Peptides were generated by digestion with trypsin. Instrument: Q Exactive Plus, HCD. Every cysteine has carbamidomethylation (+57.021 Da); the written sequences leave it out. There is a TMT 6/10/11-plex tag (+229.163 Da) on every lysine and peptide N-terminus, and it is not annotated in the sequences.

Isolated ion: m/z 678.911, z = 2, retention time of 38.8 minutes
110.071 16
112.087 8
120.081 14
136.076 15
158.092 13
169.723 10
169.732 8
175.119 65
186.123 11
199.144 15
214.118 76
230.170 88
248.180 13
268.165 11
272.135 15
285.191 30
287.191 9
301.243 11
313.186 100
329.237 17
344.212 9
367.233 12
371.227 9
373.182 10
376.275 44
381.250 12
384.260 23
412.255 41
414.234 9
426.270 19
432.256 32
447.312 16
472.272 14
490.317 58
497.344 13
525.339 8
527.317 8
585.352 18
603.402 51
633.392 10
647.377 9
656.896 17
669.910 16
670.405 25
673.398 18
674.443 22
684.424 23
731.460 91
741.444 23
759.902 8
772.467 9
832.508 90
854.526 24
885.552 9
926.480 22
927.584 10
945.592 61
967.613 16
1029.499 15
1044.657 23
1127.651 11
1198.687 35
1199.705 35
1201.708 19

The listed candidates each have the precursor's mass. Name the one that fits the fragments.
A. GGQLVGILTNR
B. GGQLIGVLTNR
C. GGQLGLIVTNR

The answer is A.

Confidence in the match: 99%
Peaks accounted for:
230.17,intact tag
175.12,y1+
670.41,p-H2O++ isotope
854.53,b7+
684.42,b5+
741.44,b6+
585.35,b4+
673.40,y6+
967.61,b8+
669.91,p-H2O++
272.14,y2-NH3+
472.27,b3+
158.09,y1-NH3+
373.18,y3-NH3+
287.19,b1+
885.55,y8+
344.21,b2+
772.47,y7+
112.09,immonium R-NH3